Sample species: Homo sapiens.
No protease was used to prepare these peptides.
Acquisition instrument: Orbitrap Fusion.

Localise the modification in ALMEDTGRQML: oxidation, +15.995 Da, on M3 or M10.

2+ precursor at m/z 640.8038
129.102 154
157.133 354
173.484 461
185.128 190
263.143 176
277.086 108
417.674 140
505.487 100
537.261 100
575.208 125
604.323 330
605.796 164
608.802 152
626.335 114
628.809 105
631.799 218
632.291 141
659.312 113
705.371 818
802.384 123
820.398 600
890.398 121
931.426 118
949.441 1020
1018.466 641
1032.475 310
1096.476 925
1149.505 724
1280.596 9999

Localization to M3 is in line with y6 at 705.371, y8 at 949.441 and b9 at 1018.466; localization to M10 is not. Modified at M3: ALM[+15.9949]EDTGRQML.

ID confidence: 0.99
Explained peaks: 1280.596 is precursor, 949.441 is y8, 1096.476 is y9, 705.371 is y6, 1149.505 is b10, 1018.466 is b9, 820.398 is y7, 157.133 is a2, 604.323 is y5, 1032.475 is y9-CH4SO, 631.799 is precursor-H2O++, 185.128 is b2, 263.143 is y2, 608.802 is precursor-CH4SO++, 632.291 is precursor-NH3++, 802.384 is y7-H2O, 890.398 is b8, 931.426 is y8-H2O